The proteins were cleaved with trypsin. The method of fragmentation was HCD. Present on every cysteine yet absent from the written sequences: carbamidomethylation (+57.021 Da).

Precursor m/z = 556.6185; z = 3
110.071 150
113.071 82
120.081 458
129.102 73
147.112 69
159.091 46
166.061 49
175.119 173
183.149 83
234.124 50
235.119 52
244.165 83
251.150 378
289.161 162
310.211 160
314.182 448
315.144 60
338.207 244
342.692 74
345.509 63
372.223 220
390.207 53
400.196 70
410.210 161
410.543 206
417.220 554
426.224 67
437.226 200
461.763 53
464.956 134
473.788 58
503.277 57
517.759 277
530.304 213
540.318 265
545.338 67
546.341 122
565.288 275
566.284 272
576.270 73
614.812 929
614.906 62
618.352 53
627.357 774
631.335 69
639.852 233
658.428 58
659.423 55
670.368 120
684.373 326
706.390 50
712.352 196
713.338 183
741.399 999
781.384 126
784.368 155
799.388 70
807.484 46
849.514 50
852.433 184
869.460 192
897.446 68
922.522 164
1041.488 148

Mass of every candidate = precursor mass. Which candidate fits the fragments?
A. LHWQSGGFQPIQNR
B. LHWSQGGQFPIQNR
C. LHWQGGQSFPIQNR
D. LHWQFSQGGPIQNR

Answer: D, LHWQFSQGGPIQNR. For the b and y ions, the match counts are 10 for A, 9 for B, 10 for C and 17 for D.

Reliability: almost certain
Fragment ions:
175.119  y1
289.161  y2
417.220  y3
530.304  y4
627.357  y5
314.182  y5²⁺
684.373  y6
342.692  y6²⁺
741.399  y7
869.460  y8
251.150  b2
437.226  b3
565.288  b4
712.352  b5
799.388  b6
400.196  b6²⁺
1041.488  b9
852.433  y8-NH3
781.384  b6-H2O
315.144  WQ internal
110.071  imm H
120.081  imm F
159.091  imm W